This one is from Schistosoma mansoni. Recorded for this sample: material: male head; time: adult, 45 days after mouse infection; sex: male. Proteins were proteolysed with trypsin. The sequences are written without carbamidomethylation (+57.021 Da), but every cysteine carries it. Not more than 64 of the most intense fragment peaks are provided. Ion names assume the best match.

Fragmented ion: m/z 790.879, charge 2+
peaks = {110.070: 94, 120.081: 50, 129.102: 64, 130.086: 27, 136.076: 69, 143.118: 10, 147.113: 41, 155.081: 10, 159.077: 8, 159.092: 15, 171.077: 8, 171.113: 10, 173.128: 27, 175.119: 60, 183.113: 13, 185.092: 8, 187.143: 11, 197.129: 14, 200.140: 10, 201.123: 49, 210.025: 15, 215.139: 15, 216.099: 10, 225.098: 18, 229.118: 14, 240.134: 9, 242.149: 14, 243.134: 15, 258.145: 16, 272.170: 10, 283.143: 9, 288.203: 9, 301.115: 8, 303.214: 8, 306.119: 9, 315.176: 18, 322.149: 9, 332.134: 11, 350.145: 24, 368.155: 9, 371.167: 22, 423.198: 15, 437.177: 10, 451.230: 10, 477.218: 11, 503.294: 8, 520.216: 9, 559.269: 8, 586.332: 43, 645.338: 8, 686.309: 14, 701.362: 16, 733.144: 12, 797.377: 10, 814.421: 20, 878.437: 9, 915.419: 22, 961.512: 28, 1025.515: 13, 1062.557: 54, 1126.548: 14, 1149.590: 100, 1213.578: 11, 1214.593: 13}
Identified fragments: 175.119 [y1], 503.294 [y4], 878.437 [y7], 1025.515 [y8], 1126.548 [y9], 1213.578 [y10], 368.155 [b3], 586.332 [y5-64], 961.512 [y8-64], 1062.557 [y9-64], 1149.590 [y10-64], 350.145 [b3-18], 437.177 [b4-18], 110.070 [imm(H)], 120.081 [imm(F)]
Best hit: ETHSTFLDM[+15.9949]LTNR (confidence 0.90)
Mods: oxidation on M9 | Elemental formula: C66H105N19O24S | Theoretical neutral mass: 1579.7301 Da | Share of listed intensity explained: 40% | Cleavages seen: 6 of 12 | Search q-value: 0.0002 | Taxon: Schistosoma mansoni | Order not shown by the fragments: E1-H3, L7-M9, L10-N12